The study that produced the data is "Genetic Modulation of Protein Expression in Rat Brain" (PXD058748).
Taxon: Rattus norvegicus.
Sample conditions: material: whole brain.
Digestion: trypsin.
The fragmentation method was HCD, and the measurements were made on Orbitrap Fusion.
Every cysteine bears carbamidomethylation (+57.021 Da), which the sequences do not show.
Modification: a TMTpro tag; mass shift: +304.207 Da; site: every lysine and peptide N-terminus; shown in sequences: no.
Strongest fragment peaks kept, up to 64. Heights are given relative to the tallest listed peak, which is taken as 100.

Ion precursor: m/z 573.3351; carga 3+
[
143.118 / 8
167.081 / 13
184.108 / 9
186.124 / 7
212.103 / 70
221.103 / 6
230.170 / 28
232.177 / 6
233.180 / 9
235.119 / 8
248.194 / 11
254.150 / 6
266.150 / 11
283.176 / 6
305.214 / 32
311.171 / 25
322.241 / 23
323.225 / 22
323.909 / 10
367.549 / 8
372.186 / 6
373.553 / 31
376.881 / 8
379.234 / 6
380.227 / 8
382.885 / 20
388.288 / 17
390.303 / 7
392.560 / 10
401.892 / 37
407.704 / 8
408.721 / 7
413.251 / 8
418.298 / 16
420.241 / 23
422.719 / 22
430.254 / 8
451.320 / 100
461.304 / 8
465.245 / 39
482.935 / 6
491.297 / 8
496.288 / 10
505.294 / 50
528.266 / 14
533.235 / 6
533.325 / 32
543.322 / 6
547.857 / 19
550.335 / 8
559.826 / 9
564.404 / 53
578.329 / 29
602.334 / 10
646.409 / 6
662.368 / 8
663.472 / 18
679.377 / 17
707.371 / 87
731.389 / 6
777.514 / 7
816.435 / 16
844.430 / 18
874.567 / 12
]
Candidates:
* CLEHPNVLK [99%]
PTMs: only the fixed ones | Share of listed intensity explained: 43% | Bonds covered: 8 of 8 | Protein: LIM domain kinase 1 (Limk1, P53669) | Precursor neutral mass: 1716.983 Da
Identified fragments: 451.320 is y1, 564.404 is y2, 663.472 is y3, 777.514 is y4, 874.567 is y5, 465.245 is b1, 578.329 is b2, 707.371 is b3, 844.430 is b4, 422.719 is b4 2+, 528.266 is b6 2+, 550.335 is a2, 679.377 is a3, 816.435 is a4, 311.171 is int. PNV, 305.214 is cleaved tag